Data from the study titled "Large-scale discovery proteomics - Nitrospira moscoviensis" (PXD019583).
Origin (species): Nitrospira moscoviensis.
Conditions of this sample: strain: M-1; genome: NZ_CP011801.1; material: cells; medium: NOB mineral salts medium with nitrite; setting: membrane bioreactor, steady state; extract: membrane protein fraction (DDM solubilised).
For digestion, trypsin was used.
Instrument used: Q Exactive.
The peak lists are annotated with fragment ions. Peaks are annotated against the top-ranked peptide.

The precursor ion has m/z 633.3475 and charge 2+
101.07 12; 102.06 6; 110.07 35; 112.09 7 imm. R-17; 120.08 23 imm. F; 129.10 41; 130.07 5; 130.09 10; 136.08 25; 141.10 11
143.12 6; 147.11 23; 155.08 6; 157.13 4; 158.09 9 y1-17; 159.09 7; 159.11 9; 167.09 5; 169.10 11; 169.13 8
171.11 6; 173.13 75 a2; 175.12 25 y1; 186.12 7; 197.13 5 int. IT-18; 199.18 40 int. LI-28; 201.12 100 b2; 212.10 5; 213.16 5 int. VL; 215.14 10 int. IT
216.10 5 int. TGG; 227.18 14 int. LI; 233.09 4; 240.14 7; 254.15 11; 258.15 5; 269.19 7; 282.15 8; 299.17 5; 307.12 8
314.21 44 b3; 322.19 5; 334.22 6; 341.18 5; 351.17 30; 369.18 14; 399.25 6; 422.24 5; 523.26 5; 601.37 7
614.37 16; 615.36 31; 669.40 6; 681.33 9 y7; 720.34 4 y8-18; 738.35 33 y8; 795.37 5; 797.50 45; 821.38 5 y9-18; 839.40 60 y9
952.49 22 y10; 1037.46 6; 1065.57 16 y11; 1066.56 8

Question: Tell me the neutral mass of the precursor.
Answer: With 1.00728 as the proton mass, (m/z − 1.00728) × 2 = 1264.680 Da.

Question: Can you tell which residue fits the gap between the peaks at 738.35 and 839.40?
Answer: The gap amounts to 101.05; the matching residue is threonine (T) at residue mass 101.05.

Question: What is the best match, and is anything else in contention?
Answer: TVLITGGTGSFGR 0.99